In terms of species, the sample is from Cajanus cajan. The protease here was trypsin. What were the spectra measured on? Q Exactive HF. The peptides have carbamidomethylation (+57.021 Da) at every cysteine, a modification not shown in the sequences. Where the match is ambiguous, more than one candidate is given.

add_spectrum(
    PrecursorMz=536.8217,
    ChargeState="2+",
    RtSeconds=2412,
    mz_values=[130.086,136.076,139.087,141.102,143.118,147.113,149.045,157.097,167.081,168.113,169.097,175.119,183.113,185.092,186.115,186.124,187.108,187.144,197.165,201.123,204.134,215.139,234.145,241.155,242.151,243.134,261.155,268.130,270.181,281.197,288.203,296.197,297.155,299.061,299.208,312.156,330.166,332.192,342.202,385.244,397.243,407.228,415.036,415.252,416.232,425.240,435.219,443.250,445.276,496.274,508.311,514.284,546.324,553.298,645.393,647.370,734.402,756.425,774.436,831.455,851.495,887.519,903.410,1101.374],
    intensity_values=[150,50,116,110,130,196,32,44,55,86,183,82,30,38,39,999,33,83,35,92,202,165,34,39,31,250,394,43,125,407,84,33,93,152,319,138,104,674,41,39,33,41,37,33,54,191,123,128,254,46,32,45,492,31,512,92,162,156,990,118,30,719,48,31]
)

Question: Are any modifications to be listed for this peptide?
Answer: No, none.

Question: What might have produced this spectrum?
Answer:
  GKIEVTIAGGK - 99%

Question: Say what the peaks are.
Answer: 186.124 b2; 774.436 y8; 887.519 y9; 332.192 y4; 645.393 y7; 546.324 y6; 281.197 b3-18; 261.155 y3; 299.208 b3; 445.276 y5; 204.134 y2; 147.113 y1; 169.097 b2-17; 215.139 int. TI; 756.425 y8-18; 130.086 y1-17; 312.156 int. EVT-18; 443.250 int. IEVT; 330.166 int. EVT; 201.123 int. VT; 168.113 b2-18; 187.144 int. TI-28; 342.202 int. IEV; 385.244 int. VTIA; 187.108 y2-17; 508.311 y10(2+); 242.151 int. IAG; 183.113 int. VT-18; 851.495 b9-18
Apparently also in the isolation window: IEPSVISNSK (2+, m/z 537.29): 234.145 y2; 243.134 b2; 435.219 y4; 647.370 y6; 734.402 y7; 831.455 y8